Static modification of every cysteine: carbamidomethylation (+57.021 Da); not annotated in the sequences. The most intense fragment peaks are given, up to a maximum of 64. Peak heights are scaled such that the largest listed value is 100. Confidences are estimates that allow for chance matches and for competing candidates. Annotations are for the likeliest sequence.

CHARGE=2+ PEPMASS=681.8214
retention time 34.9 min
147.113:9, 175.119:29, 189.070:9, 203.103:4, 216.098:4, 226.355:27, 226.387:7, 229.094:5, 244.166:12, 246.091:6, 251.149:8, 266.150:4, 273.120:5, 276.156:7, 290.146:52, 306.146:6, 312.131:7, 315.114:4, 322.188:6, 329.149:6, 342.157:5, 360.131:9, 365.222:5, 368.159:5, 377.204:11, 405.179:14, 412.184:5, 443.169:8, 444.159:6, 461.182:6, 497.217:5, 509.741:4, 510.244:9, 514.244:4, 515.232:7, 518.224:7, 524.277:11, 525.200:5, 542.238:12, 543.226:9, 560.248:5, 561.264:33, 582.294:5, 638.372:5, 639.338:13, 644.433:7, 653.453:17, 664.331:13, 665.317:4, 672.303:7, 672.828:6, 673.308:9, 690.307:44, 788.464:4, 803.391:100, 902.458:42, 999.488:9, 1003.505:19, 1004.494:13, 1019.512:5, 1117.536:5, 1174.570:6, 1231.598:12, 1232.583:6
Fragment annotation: y1+ (175.12) | y2+ (290.15) | y5+ (561.26) | y6+ (690.31) | y7+ (803.39) | y8+ (902.46) | y9+ (1003.51) | y11+ (1174.57) | y12+ (1231.60) | b2+ (189.07) | b3+ (246.09) | b4+ (360.13) | b5+ (461.18) | b6+ (560.25) | y2-NH3+ (273.12) | b5-H2O+ (443.17) | b5-NH3+ (444.16) | b6-H2O+ (542.24) | b6-NH3+ (543.23) | precursor-NH3++ (673.31) | internal NT (216.10) | internal GGN (229.09)
Putative peptide: MGGNTVIEGVN(+0.98)DR [confident, 99%]
Modified residues: deamidation on N11; Formula: C54H91N17O22S; Calculated monoisotopic mass: 1361.6245 Da; Mass error: +2.7 ppm; Intensity explained: 57%; Protein match: Unconventional myosin-Vc (MYO5C, Q9NQX4); Stretches of unproven order: G9-N11

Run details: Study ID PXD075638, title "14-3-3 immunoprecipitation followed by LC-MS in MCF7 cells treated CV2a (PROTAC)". organism=Homo sapiens. Sample details: strain: MCF7; material: cells; extract: pan-14-3-3 immunoprecipitation. Digested with trypsin. Instrument and fragmentation method: Orbitrap Exploris 480, HCD.